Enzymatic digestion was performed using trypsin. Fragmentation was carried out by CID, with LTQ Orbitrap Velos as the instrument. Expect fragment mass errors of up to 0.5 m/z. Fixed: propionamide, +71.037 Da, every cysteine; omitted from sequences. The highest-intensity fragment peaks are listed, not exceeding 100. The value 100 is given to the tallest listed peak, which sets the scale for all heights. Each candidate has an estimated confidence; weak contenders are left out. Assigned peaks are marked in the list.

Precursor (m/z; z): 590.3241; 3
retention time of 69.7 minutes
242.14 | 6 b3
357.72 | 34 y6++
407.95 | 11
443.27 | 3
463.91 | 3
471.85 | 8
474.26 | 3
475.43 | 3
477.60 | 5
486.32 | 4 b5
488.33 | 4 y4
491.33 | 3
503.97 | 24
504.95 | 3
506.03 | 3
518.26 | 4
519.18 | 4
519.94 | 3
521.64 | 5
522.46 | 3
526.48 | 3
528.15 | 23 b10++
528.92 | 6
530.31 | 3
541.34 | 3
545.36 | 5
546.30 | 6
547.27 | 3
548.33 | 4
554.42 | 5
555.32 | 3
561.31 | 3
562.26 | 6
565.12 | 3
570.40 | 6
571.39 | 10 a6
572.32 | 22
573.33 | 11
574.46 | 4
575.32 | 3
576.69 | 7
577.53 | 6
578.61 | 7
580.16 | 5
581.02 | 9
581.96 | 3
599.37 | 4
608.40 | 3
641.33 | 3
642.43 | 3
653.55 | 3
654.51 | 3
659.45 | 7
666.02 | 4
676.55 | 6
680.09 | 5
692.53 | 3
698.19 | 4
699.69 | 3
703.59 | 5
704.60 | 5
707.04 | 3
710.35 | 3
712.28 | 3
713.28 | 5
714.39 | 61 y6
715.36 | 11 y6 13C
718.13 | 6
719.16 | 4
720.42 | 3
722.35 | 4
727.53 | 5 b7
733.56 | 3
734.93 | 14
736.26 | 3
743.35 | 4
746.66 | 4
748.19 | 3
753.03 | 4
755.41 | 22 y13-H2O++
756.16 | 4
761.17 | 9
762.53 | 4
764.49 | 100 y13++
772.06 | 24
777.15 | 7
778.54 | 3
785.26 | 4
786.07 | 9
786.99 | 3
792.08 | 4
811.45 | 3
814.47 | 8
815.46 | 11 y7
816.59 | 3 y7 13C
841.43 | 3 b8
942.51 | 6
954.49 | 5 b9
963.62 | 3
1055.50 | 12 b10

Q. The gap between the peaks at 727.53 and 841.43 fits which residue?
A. Difference 113.90, in line with asparagine (N) (residue mass 114.04).

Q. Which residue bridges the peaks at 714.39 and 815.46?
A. The spacing comes out at 101.07. That corresponds to threonine (T), residue mass 101.05.

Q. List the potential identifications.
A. GAIPFIQNLTPEAIER
Assignment confidence: 99%
Runners-up: none in contention

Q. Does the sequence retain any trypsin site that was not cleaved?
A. No.

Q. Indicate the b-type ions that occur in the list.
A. b3, b5, b7, b8, b9 and b10.